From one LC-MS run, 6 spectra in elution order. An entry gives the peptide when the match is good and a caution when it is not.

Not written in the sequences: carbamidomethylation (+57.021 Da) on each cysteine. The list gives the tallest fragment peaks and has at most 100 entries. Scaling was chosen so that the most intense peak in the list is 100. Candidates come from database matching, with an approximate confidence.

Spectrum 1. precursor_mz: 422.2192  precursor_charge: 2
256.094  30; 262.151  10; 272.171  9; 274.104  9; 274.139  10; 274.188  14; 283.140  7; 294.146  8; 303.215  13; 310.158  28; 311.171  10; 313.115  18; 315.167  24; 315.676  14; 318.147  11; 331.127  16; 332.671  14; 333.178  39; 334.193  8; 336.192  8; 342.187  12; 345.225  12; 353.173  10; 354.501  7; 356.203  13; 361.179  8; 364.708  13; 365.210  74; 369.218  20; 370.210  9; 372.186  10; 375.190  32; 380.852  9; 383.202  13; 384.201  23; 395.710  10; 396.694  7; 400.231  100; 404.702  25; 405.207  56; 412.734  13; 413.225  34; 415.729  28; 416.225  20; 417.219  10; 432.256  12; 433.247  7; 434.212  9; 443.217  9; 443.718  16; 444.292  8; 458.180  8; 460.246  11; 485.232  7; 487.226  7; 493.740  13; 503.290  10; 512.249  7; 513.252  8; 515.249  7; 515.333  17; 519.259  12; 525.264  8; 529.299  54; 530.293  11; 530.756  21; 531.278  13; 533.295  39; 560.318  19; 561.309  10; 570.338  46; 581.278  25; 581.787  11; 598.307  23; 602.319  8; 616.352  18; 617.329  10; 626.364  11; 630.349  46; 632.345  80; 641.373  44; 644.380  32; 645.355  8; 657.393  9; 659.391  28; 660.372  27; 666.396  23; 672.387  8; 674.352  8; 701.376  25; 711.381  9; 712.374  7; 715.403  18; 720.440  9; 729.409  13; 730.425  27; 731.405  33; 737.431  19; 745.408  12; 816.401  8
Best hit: SDAGIPQR
Chance of being right: 90%
Molecular formula: C34H58N12O13
Mass error: -0.9 ppm
Assignments: 400.231 y3 +PQR; 570.338 y5 +GI; 641.373 y6 +A; 274.104 b3 +SDA; 331.127 b4 +G; 383.202 y3-NH3; 256.094 b3-H2O; 313.115 b4-H2O

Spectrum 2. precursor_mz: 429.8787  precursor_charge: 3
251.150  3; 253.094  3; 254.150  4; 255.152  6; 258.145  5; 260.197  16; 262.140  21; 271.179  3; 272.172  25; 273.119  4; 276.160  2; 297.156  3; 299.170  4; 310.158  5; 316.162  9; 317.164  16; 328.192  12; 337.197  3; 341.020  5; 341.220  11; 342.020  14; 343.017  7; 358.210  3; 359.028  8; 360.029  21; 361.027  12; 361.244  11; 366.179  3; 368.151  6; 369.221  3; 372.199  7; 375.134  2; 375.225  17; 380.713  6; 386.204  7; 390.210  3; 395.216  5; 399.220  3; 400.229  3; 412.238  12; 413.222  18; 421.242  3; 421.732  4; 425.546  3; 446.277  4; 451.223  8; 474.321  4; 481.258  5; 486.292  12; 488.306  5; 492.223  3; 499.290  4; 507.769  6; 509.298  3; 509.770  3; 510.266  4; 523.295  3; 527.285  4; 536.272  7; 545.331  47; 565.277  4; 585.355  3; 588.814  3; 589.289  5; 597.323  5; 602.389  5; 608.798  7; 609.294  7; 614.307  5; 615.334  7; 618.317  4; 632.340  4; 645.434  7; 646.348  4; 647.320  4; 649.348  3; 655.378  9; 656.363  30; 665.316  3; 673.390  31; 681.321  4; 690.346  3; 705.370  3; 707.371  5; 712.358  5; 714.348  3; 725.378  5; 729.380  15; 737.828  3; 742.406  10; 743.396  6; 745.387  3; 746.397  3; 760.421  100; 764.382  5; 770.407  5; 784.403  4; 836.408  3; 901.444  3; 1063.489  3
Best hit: ASDIHVEPYEK
Chance of being right: 90%
Molecular formula: C57H86N14O20
Mass error: -0.0 ppm
From protein: Type IV pilus assembly ATPase PilB (pilB, Q1D098)
Assignments: 276.160 y2 +EK; 536.272 y4 +PY; 665.316 y5 +E; 764.382 y6 +V; 901.444 y7 +H; 451.223 y7^2; 507.769 y8^2 +I; 565.277 y9^2 +D; 608.798 y10^2 +S; 258.145 y2-H2O; 609.294 y10^2 M+1
Likely co-fragmented peptide: VSQGLLDK, charge 2, m/z 430.25; its peaks: 262.140 y2; 375.225 y3; 488.306 y4; 545.331 y5; 673.390 y6; 760.421 y7

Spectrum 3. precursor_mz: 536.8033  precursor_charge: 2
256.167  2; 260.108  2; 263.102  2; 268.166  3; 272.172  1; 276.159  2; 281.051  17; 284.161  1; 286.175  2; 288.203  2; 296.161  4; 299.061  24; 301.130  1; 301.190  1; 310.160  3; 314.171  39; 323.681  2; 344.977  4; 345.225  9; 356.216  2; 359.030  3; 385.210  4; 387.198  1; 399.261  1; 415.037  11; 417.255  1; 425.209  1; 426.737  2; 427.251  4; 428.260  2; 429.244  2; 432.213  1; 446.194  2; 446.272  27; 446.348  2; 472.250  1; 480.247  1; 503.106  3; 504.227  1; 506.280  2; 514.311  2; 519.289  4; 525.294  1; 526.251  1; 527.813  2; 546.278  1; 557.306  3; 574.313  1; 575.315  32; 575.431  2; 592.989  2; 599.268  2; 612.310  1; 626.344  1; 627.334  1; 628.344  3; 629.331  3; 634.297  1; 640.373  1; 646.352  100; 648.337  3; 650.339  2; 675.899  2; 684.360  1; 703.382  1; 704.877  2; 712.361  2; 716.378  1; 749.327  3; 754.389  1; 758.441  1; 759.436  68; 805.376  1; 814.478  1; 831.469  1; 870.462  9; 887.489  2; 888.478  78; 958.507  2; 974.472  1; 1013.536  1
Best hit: LEALAETVAR
Chance of being right: 50%
Lower-ranked matches: LAELATEVAR, probability 15%; LEALATEVAR, probability 10%
Assignments for the first candidate: 345.225 y3 +VAR; 446.272 y4 +T; 575.315 y5 +E; 646.352 y6 +A; 323.681 y6^2; 759.436 y7 +L; 314.171 b3 +LEA; 427.251 b4 +L; 627.334 b6 +AE; 428.260 y4-H2O; 429.244 y4-NH3; 557.306 y5-H2O; 628.344 y6-H2O; 629.331 y6-NH3; 296.161 b3-H2O; 286.175 a3; 399.261 a4; 256.167 int ALA; 385.210 int EALA

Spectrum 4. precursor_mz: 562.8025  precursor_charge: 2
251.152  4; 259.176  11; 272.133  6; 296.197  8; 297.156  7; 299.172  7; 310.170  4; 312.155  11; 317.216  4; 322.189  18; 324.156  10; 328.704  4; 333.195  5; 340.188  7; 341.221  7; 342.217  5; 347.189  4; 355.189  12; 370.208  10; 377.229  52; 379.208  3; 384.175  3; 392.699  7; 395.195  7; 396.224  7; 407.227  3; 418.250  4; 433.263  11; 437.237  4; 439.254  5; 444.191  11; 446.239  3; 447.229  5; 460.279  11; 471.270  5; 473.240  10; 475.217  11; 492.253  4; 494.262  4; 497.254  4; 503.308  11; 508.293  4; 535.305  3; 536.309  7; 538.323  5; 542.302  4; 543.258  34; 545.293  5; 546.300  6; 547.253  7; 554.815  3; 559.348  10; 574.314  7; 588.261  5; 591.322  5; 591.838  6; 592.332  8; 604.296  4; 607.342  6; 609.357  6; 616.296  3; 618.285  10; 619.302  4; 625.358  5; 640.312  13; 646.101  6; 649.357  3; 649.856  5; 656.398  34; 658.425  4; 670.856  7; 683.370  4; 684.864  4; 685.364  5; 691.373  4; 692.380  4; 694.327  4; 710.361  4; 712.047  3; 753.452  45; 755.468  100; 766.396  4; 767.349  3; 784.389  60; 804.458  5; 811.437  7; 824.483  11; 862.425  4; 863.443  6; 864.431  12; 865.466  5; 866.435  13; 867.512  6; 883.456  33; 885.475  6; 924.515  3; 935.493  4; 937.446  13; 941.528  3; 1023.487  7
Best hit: LQVPVDYYK
Chance of being right: 98%
Molecular formula: C54H81N11O15
Mass error: -0.8 ppm
Assignments: 310.170 y2 +YK; 473.240 y3 +Y; 588.261 y4 +D; 784.389 y6 +PV; 392.699 y6^2; 883.456 y7 +V; 341.221 b3 +LQV; 767.349 y6-NH3; 866.435 y7-NH3; 497.254 y8-H2O^2
Likely co-fragmented peptide: AGLQPVVLEAK, charge 2, m/z 562.83; its peaks: 370.208 b4; 460.279 y4; 559.348 y5; 755.468 y7

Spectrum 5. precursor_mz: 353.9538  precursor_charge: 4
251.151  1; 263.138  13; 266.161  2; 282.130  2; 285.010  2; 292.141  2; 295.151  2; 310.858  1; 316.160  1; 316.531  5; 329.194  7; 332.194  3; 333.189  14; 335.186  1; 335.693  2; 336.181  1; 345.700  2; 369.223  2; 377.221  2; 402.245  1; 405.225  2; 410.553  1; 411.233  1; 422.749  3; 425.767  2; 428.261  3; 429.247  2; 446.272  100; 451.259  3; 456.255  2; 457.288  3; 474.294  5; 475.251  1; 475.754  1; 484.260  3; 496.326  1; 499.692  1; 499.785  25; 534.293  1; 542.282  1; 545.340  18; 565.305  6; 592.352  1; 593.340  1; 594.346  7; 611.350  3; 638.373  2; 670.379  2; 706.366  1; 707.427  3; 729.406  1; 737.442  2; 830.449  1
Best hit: IGIMPGHIHKPGR
Chance of being right: 99%
Molecular formula: C63H105N21O14S
Mass error: -0.7 ppm
From protein: Succinate--CoA ligase [ADP-forming] subunit alpha (sucD, A0AAE6G0G7)
Assignments: 329.194 y3 +PGR; 457.288 y4 +K; 594.346 y5 +H; 707.427 y6 +I; 422.749 y7^2 +H; 451.259 y8^2 +G; 499.785 y9^2 +P; 565.305 y10^2 +M; 706.366 b7; 534.293 b10-NH3^2; 292.141 int PGH; 405.225 int PGHI; 542.282 int PGHIH; 670.379 int PGHIHK

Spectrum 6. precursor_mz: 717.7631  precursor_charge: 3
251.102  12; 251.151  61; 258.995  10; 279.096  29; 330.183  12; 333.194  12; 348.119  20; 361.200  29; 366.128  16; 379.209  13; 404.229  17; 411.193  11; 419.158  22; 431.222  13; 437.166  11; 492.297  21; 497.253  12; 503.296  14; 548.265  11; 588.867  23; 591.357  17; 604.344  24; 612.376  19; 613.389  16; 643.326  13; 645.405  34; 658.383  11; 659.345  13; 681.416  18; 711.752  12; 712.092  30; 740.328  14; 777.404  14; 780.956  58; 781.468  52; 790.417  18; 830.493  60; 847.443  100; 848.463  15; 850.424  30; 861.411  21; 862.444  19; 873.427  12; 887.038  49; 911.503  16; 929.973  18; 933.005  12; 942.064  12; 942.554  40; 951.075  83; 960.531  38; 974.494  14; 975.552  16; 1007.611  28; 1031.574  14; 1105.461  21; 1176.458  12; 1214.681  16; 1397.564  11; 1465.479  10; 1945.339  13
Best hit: HLQIVGVDIPLSVVPVRPGR
Chance of being right: 90%
Molecular formula: C98H167N29O25
Mass error: -0.6 ppm
From protein: HPr kinase/phosphorylase (hprK, A0AAE6G5K8)
Assignments: 681.416 y6; 588.867 y11^2; 645.405 y12^2 +I; 780.956 y15^2 +GVD; 830.493 y16^2 +V; 887.038 y17^2 +I; 951.075 y18^2 +Q; 1007.611 y19^2 +L; 251.151 b2 +HL; 379.209 b3 +Q; 492.297 b4 +I; 591.357 b5 +V; 975.552 b9; 942.064 y18-H2O^2; 942.554 y18-NH3^2; 361.200 b3-H2O; 711.752 precursor-H2O^3; 712.092 precursor-NH3^3
Likely co-fragmented peptide: YDSAPATDGSGTALGWTVAWK, charge 3, m/z 718.68; its peaks: 279.096 b2; 333.194 y2; 366.128 b3; 404.229 y3; 437.166 b4; 503.296 y4; 604.344 y5; 847.443 y7; 960.531 y8

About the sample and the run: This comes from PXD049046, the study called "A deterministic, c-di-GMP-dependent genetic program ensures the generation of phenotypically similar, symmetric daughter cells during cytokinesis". Taxonomy: Myxococcus xanthus. The proteins were cleaved with trypsin. Instrument = Orbitrap Exploris 480; fragmentation = HCD.